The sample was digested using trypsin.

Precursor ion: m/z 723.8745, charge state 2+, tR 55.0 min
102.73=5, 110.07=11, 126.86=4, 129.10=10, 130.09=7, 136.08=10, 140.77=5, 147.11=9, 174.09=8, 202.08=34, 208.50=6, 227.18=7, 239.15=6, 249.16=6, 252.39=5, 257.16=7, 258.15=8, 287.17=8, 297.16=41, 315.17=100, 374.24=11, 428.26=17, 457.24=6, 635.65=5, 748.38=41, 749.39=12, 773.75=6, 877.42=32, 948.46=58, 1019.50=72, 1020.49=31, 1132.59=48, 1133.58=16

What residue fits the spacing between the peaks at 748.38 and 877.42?
A difference of 129.04 is observed; it matches glutamate (E), residue mass 129.04.

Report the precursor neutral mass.
That works out to 1445.734 Da: (m/z − 1.00728) × 2.

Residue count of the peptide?
It contains 14 residues.

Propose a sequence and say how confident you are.
  NSLLAAEGSTEVQK, probability 99%

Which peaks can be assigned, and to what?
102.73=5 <?>, 110.07=11 <?>, 126.86=4 <?>, 129.10=10 <y1-H2O>, 130.09=7 <y1-NH3>, 136.08=10 <?>, 140.77=5 <?>, 147.11=9 <y1>, 174.09=8 <a2>, 202.08=34 <b2>, 208.50=6 <?>, 227.18=7 <internal LL>, 239.15=6 <?>, 249.16=6 <?>, 252.39=5 <?>, 257.16=7 <y2-H2O>, 258.15=8 <y2-NH3>, 287.17=8 <a3>, 297.16=41 <b3-H2O>, 315.17=100 <b3>, 374.24=11 <y3>, 428.26=17 <b4>, 457.24=6 <?>, 635.65=5 <?>, 748.38=41 <y7>, 749.39=12 <?>, 773.75=6 <?>, 877.42=32 <y8>, 948.46=58 <y9>, 1019.50=72 <y10>, 1020.49=31 <?>, 1132.59=48 <y11>, 1133.58=16 <?>

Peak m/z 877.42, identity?
The m/z 877.42 peak is y8, meaning the last 8 residues (EGSTEVQK), charge 1+.

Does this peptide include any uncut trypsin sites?
No, none.

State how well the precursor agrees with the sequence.
Error -1.2 ppm vs. calculated m/z 723.8754.

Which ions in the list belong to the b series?
b2, b3 and b4.